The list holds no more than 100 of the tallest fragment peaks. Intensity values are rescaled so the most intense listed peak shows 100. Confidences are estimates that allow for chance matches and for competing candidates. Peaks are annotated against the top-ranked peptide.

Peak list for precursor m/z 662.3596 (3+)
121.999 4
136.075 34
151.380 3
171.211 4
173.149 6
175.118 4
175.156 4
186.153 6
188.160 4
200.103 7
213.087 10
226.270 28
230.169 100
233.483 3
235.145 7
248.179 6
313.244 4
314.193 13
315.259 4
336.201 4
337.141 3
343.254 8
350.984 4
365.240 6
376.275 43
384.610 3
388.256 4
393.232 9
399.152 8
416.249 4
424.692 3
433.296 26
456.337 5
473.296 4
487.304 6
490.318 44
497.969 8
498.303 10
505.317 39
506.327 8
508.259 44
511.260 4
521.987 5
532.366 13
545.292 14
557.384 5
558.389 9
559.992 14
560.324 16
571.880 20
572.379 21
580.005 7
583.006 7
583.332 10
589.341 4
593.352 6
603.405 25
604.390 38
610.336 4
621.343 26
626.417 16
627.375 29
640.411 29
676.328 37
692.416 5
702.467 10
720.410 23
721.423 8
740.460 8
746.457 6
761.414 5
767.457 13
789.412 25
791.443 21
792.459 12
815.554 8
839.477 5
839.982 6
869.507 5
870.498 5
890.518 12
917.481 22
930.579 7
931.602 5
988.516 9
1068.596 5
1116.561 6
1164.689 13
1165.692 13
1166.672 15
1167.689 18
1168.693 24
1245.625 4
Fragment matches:
m/z 376.28: y1 +K(+229.16)
m/z 490.32: y2 +N
m/z 627.38: y3 +H
m/z 314.19: y3++
m/z 740.46: y4 +L
m/z 869.51: y5 +E
m/z 1068.60: y7 +AQ
m/z 416.25: b1 +(+229.16)-W
m/z 545.29: b2 +E
m/z 676.33: b3 +M
m/z 789.41: b4 +I
m/z 917.48: b5 +Q
m/z 988.52: b6 +A
m/z 1116.56: b7 +Q
m/z 1245.63: b8 +E
m/z 473.30: y2-NH3
m/z 388.26: a1
m/z 230.17: cleaved tag
Candidates: {"(+229.16)-WEMIQAQELHNK(+229.16)": "99%"}
Modified residues: a TMT 6/10/11-plex tag on the N-terminus and a TMT 6/10/11-plex tag on K12
Molecular formula: C83[13C]8H143N21[15N]2O24S
Calculated monoisotopic mass: 1984.0606 Da
Intensity explained: 31%
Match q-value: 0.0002
From protein: Nesprin-2 (SYNE2, Q8WXH0)
Location: 6535-6546
Taxon: Homo sapiens
Observed mass: 1984.057 Da

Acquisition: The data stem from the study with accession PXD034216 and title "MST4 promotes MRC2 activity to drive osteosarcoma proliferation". The sample originates from Homo sapiens. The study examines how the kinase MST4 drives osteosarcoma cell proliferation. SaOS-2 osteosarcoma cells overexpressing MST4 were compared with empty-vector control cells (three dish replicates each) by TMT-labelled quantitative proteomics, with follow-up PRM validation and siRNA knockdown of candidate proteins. Recorded for this sample: strain: SaOS-2; material: osteosarcoma cells; tmt mix: MST4 overexpression and empty vector control, three replicates each. The proteins had been digested by trypsin. Acquisition details: instrument Orbitrap Fusion, fragmentation HCD.